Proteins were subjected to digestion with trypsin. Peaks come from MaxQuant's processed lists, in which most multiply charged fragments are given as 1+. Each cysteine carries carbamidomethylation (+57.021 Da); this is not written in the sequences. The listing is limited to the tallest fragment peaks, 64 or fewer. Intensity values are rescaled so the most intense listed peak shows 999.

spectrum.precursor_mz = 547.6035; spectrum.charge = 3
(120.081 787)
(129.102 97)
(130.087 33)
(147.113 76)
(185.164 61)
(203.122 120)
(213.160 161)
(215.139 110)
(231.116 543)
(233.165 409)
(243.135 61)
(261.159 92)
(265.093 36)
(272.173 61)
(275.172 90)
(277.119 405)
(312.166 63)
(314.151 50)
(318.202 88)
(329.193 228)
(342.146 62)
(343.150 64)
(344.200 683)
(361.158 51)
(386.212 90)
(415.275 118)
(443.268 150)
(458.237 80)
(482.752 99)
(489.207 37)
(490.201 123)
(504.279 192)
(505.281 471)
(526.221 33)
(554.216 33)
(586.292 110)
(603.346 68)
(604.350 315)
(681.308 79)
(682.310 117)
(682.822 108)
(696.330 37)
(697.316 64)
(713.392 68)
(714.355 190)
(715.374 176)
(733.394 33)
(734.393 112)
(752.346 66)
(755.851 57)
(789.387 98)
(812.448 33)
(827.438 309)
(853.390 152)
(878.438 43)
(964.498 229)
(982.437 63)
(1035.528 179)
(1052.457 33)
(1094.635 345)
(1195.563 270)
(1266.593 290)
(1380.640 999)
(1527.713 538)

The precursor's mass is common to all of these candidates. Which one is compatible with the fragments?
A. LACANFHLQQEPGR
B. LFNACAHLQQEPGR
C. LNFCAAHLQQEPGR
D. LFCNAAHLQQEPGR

LFNACAHLQQEPGR, option B. b and y ions matched to peaks: 8 for A, 13 for B, 10 for C and 11 for D.

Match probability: 0.99
Fragment annotation: imm. F (120.081) | a2+ (233.165) | b2+ (261.159) | y3-NH3+ (312.166) | y3+ (329.193) | y4+ (458.237) | y8++ (482.752) | y5+ (586.292) | y12-NH3++ (682.310) | y6-NH3+ (697.316) | y6+ (714.355) | y13-NH3++ (755.851) | y7+ (827.438) | y8+ (964.498) | y9+ (1035.528) | y10+ (1195.563) | y11+ (1266.593) | y12+ (1380.640) | y13+ (1527.713)